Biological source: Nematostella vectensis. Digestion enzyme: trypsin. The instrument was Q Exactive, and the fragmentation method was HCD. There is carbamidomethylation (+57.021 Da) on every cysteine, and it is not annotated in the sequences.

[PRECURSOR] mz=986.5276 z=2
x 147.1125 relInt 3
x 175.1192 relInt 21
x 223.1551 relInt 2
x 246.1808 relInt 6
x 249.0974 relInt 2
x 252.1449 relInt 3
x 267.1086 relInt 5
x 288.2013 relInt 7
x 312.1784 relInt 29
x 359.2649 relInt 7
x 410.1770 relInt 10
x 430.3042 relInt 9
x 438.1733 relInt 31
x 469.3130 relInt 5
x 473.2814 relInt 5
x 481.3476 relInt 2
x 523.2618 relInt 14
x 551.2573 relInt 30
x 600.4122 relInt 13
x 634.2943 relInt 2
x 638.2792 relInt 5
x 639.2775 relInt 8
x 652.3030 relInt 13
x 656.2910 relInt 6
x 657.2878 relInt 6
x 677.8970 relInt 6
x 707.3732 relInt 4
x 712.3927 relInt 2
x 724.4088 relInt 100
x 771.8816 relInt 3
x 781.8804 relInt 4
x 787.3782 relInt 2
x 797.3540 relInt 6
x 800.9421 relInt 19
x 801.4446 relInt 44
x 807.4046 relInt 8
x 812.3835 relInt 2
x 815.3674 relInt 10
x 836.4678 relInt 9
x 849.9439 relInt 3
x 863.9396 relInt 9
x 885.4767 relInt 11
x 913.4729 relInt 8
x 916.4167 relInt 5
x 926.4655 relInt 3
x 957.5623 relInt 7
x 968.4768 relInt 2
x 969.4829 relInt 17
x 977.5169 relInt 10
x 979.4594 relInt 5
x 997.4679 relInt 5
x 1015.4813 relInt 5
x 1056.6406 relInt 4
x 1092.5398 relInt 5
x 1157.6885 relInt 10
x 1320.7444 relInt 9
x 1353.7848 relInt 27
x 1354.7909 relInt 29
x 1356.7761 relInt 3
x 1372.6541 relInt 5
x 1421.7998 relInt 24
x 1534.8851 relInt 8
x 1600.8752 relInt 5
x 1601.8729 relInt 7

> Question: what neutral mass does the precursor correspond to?
Subtract 1.00728 from the m/z and multiply the result by 2: 1971.041 Da.

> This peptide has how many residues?
18 residues in total.

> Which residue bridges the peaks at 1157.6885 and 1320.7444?
For a gap of 163.0559, the match is tyrosine (Y), with residue mass 163.0633.

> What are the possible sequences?
  GNEHITYTVNKDGIAIVK 0.99

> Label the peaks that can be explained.
y1 +K = 147.1125, y2 +V = 246.1808, y3 +I = 359.2649, y4 +A = 430.3042, y6 +GI = 600.4122, y9 +NKD = 957.5623, y10 +V = 1056.6406, y11 +T = 1157.6885, y12 +Y = 1320.7444, y13 +T = 1421.7998, y14 +I = 1534.8851, y15++ +H = 836.4678, b4 = 438.1733, b5 +I = 551.2573, b6 +T = 652.3030, b7 +Y = 815.3674, b8 +T = 916.4167, b9 +V = 1015.4813, b12 +NKD = 1372.6541, b14++ +GI = 771.8816, b15++ +A = 807.4046, b16++ +I = 863.9396, b17++ +V = 913.4729, b6-H2O = 634.2943, b7-H2O = 797.3540, b9-H2O = 997.4679, a4 = 410.1770, a5 = 523.2618, a7 = 787.3782, p-H2O++ = 977.5169

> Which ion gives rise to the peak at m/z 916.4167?
m/z 916.4167 is b8: the first 8 residues (GNEHITYT), charge 1+.

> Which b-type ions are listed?
b4, b5, b6, b7, b8, b9, b12, b14, b15, b16 and b17.

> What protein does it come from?
enoyl-CoA hydratase (NEMVEDRAFT_v1g189124, A7SF39), residues 44 to 61.

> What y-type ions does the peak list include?
y1, y2, y3, y4, y6, y9, y10, y11, y12, y13, y14 and y15.